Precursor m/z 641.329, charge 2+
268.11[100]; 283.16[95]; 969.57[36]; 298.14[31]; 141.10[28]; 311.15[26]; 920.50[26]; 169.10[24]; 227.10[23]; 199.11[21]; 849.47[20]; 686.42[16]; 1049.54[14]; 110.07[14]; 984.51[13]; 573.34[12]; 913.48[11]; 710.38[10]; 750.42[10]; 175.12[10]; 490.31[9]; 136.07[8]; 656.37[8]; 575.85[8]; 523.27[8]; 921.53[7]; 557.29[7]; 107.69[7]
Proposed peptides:
- APEAYLM(+15.99)TLTR, probability 0.99
Chemical formula: C56H92N14O18S
Monoisotopic mass: 1280.6435 Da
Bond coverage: 6 of 10
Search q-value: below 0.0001
Species: Streptococcus pneumoniae
Measured neutral mass: 1280.643 Da
Residues whose order the peaks leave open: A1-P2, L6-M7, T8-T10
Interpreted peaks: 175.12 is y1, 490.31 is y4, 750.42 is y6, 913.48 is y7, 984.51 is y8, 557.29 is y9++, 169.10 is b2, 298.14 is b3, 573.34 is y5-CH4SO, 686.42 is y6-CH4SO, 141.10 is a2, 136.07 is imm(Y)

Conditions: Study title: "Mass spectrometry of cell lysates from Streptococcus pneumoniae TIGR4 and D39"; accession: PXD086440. The study's record names Streptococcus pneumoniae TIGR4 and Streptococcus pneumoniae D39. Conditions of this sample: strain: TIGR4; genotype: wild type; material: cell lysate; extract: size-exclusion fractions 4-5, >10 kDa, SDS-PAGE band. The protease here was trypsin. Spectrometer: Q Exactive HF.